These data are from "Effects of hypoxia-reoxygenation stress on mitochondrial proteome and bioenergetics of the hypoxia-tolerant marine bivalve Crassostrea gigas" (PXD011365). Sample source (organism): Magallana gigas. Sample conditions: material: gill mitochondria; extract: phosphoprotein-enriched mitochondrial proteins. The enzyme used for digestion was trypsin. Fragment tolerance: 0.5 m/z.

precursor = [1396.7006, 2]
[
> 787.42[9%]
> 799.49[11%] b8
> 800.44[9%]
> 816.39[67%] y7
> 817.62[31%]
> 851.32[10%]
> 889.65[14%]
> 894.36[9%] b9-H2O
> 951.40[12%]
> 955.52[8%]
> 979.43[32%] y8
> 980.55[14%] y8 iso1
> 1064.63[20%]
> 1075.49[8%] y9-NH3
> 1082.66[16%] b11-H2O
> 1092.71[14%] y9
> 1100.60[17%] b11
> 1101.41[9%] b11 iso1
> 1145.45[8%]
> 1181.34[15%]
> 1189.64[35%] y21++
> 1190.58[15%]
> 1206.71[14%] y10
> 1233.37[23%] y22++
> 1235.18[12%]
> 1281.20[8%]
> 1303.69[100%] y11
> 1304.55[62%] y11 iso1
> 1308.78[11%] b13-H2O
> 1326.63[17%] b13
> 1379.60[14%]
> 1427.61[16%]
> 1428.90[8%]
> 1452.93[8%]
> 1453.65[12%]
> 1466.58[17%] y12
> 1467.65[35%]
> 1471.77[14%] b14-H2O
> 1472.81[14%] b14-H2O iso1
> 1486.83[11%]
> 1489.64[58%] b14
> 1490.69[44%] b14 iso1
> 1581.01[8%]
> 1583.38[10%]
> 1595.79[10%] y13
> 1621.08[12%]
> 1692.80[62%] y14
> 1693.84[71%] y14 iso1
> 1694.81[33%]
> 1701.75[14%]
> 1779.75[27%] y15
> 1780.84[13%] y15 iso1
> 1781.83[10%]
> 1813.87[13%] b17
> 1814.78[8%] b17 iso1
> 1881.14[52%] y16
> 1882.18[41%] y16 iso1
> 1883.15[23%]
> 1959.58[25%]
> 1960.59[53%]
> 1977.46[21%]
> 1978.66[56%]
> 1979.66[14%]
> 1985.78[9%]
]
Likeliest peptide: TLISPEGTITSPEYPNLYPLNANC(cam)K
Estimated confidence: firm
Alternatives: none
Modifications: carbamidomethylation on C24
Chemical formula: C124H194N30O41S
Calculated mass: 2791.3738 Da
Bonds covered: 13 of 24
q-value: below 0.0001
Organism: Magallana gigas
Observed mass: 2791.387 Da